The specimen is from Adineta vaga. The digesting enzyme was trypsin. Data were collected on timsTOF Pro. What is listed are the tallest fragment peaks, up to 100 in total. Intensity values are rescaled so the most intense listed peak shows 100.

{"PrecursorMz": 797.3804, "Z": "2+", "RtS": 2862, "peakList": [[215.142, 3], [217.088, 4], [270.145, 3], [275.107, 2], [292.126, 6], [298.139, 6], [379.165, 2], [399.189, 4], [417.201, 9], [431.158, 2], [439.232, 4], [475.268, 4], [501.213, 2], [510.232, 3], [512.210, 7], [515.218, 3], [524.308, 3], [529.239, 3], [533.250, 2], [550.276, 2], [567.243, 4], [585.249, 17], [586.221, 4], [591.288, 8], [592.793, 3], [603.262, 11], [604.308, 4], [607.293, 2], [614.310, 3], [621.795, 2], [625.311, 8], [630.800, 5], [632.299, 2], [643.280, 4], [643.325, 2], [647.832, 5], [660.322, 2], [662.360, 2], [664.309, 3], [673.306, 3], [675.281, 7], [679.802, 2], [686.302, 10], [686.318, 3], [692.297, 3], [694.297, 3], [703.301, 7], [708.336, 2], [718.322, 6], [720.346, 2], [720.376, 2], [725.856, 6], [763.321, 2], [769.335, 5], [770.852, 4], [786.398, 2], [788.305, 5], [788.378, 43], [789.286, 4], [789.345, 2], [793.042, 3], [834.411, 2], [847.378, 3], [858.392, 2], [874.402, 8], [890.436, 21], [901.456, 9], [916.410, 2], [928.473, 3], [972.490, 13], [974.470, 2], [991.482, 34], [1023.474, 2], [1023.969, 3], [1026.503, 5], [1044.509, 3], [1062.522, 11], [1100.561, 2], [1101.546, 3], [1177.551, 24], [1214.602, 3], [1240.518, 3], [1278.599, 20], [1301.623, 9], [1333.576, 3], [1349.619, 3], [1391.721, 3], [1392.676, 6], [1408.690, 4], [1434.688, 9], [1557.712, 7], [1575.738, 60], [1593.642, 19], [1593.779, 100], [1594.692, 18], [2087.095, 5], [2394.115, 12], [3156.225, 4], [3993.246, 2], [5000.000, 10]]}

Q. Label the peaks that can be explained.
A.
  475.268 y4
  604.308 y5 +E
  890.436 y8 +TAN
  991.482 y9 +T
  1062.522 y10 +A
  1177.551 y11 +D
  1278.599 y12 +T
  417.201 b4
  603.262 b6 +DA
  1044.509 y10-H2O
  630.800 y12-H2O 2+
  298.139 b3-H2O
  399.189 b4-H2O
  585.249 b6-H2O
  686.302 b7-H2O
  858.392 b9-H2O
  501.213 internal-ANEW

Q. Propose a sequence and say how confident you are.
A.
1. DSITDATTANEWAAK (high, 99%)

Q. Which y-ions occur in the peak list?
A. y4, y5, y8, y9, y10, y11 and y12.